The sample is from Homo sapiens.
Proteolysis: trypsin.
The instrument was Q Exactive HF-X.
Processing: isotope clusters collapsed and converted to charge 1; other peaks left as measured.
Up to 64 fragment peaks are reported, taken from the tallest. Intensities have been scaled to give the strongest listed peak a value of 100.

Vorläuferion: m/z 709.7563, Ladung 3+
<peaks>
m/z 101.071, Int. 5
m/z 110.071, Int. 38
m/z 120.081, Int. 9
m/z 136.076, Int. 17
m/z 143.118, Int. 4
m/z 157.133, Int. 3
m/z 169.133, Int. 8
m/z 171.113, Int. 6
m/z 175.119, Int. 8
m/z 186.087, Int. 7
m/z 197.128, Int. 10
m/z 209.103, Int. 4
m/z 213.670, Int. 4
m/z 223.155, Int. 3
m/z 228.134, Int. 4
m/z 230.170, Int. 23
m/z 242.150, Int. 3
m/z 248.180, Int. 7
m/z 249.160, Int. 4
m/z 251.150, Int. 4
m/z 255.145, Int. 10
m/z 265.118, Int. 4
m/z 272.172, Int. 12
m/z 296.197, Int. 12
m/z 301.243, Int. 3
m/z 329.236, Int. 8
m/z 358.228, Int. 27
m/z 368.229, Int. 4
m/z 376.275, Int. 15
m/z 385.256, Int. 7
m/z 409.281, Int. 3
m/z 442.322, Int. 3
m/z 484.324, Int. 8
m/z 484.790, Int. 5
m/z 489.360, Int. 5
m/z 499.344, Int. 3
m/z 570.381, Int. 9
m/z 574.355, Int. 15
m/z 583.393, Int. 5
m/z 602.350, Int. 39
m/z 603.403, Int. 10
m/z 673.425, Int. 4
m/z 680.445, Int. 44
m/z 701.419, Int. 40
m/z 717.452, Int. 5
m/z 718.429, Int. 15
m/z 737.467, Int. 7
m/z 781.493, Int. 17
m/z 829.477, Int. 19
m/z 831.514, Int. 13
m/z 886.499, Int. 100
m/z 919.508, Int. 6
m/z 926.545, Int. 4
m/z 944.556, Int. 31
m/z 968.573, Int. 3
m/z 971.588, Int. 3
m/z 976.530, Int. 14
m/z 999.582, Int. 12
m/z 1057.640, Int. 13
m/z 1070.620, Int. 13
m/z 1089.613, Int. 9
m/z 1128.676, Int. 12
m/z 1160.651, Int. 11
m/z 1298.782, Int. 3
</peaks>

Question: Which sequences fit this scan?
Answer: [TMT6plex]-QPFVQGLALYTPVVLPR, very strong, 99%

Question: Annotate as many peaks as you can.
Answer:
ion	m/z
Q immonium	101.071
F immonium	120.081
Y immonium	136.076
int GL-CO	143.118
int PV-CO	169.133
int GL	171.113
y1	175.119
int QG	186.087
int PV	197.128
int VQ	228.134
tag ion	230.170
int GLA	242.150
y2-NH3	255.145
int YT	265.118
y2	272.172
int PVV	296.197
b1	358.228
y3-NH3	368.229
y3	385.256
int PVVL	409.281
y4	484.324
a3	574.355
y5	583.393
b3	602.350
a4	673.425
y6	680.445
b4	701.419
y7	781.493
b5	829.477
b6	886.499
y8-H2O	926.545
y8	944.556
a7	971.588
b7	999.582
y9	1057.640
b8	1070.620
y10	1128.676
y12	1298.782

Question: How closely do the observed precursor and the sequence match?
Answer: Referenced to the computed m/z of 709.7558, the error is +0.7 ppm.

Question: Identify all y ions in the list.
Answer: y1, y2, y3, y4, y5, y6, y7, y8, y9, y10 and y12.